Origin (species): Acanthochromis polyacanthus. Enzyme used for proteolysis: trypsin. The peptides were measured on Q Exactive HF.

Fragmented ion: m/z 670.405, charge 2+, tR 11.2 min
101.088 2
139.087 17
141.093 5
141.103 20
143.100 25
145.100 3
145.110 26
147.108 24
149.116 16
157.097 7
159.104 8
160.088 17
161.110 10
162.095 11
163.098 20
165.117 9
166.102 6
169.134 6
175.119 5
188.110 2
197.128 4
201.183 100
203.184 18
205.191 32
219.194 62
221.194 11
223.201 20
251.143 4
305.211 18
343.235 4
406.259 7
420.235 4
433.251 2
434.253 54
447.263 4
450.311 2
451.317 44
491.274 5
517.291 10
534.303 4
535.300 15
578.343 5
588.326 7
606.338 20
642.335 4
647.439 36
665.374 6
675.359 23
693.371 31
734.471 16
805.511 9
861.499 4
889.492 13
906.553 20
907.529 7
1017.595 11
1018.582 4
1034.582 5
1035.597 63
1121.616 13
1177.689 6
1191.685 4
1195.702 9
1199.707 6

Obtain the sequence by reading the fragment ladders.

The precursor sits at m/z 670.405 with charge 2+, so the neutral mass is 1338.795 Da.

With water plus a proton (19.018) as the starting point, the y ladder from the C-terminus reads:
y1 451.317: +432.299 = K(+304.21)
y3 647.439: +196.122 = perhaps P + V (order unknown)
y4 734.471: +87.032 = S
y5 805.511: +71.040 = A
y6 906.553: +101.042 = T
From the last y ion up to MH+: 433.25 = E with the terminal +304.21

b ladder from the N-terminus, baseline proton = 1.007:
b1 434.253: +433.246 = E with the terminal +304.21
b2 535.300: +101.047 = T
b3 606.338: +71.038 = A
b4 693.371: +87.033 = S
b6 889.492: +196.121 = perhaps P + V (order unknown)
Beyond the last b ion, up to the whole peptide (MH+, less water): 432.30 = K(+304.21)

Combined: [iTRAQ8plex]-ETAS[gap 196.121]K[iTRAQ8plex]. These steps give only the mass of each gap.

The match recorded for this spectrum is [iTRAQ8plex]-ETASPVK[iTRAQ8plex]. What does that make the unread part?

196.121 = PV (calculated 196.121)
Its calculated mass is 1338.797 Da, and the precursor gives 1338.795.

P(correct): 99%
Interpreted peaks: 305.211 is tag ion; 406.259 is a1; 434.253 is b1; 451.317 is y1; 517.291 is b2-H2O; 535.300 is b2; 578.343 is a3; 588.326 is b3-H2O; 606.338 is b3; 647.439 is y3; 665.374 is a4; 675.359 is b4-H2O; 693.371 is b4; 734.471 is y4; 805.511 is y5; 861.499 is a6; 889.492 is b6; 906.553 is y6